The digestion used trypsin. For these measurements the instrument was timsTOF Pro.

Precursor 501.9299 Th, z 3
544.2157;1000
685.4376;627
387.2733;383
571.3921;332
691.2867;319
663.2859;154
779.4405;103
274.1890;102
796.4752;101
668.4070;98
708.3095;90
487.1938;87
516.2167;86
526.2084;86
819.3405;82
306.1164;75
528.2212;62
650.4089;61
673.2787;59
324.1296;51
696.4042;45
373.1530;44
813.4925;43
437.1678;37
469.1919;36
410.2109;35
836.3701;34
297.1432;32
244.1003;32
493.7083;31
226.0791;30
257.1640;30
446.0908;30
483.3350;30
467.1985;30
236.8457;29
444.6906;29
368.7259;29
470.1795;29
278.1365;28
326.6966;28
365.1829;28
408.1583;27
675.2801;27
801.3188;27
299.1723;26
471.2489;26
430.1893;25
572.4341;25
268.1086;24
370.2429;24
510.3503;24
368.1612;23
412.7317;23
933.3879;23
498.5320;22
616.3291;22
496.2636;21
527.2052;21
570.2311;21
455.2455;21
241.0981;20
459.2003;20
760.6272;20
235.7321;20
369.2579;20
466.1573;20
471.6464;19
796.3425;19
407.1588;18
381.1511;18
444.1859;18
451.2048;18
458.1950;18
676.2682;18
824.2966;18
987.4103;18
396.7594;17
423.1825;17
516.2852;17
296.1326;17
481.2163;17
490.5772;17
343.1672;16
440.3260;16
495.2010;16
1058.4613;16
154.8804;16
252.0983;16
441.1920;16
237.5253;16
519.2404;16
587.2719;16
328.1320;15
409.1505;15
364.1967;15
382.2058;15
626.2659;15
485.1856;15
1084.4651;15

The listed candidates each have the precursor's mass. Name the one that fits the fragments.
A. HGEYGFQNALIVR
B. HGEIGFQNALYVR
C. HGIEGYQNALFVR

A

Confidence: firm, 99%
Ion assignments:
  244.1003 b4^2
  257.1640 y2-17
  274.1890 y2
  296.1326 a3
  299.1723 int. NAL
  306.1164 b3-18
  324.1296 b3
  368.1612 int. YGF
  370.2429 y3-17
  387.2733 y3
  407.1588 int. GEYG
  458.1950 b8-18^2
  459.2003 a4
  467.1985 b8^2
  469.1919 b4-18
  483.3350 y4-17
  487.1938 b4
  493.7083 b9-18^2
  516.2167 a5
  526.2084 b5-18
  544.2157 b5
  571.3921 y5
  663.2859 a6
  668.4070 y6-17
  673.2787 b6-18
  685.4376 y6
  691.2867 b6
  796.4752 y7-17
  801.3188 b7-18
  813.4925 y7
  819.3405 b7
  933.3879 b8
  987.4103 b9-17